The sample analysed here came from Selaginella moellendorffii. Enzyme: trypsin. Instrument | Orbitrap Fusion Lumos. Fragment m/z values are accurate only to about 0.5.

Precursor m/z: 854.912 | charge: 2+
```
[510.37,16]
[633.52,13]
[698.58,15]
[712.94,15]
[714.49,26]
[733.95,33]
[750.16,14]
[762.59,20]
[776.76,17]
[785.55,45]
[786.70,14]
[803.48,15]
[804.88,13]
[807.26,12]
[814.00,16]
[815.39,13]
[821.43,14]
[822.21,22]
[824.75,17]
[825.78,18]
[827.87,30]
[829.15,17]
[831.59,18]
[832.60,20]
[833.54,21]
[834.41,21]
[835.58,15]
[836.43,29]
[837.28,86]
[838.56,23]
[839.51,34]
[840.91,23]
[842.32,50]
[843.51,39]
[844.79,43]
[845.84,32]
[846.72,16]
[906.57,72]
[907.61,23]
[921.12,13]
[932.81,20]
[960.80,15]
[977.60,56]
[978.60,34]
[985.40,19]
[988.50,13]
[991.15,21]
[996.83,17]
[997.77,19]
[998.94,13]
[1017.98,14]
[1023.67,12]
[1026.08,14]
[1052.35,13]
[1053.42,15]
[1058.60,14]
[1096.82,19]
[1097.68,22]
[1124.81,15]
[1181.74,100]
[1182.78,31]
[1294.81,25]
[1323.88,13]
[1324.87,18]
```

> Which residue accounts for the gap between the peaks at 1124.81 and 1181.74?
Between the peaks lies a gap of 56.93, matching glycine (G), for which the residue mass is 57.02.

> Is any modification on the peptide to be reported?
No.

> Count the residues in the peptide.
17 residues in total.

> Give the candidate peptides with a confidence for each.
1) ELATLGFAGSEDTNAGR: 99%

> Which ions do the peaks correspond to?
633.52: y6, 762.59: y7, 906.57: y9, 977.60: y10, 1124.81: y11, 1181.74: y12, 1294.81: y13, 698.58: y14^2, 733.95: y15^2, 803.48: b8, 510.37: b5-H2O, 714.49: b7-H2O, 785.55: b8-H2O, 1058.60: b11-H2O, 786.70: b8-H2O iso1, 907.61: y9 iso1, 978.60: y10 iso1, 1182.78: y12 iso1

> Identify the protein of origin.
OTU domain-containing protein (SELMODRAFT_233669, D8SCW5), residues 67 to 83; number of other genes with the same peptide: 1.

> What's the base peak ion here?
Assignment for m/z 1181.74: y12, i.e. the last 12 residues (GFAGSEDTNAGR), charge 1+.

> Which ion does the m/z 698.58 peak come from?
m/z 698.58, ion y14^2, the last 14 residues (TLGFAGSEDTNAGR), charge 2+.

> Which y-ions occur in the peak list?
y6, y7, y9, y10, y11, y12, y13, y14 and y15.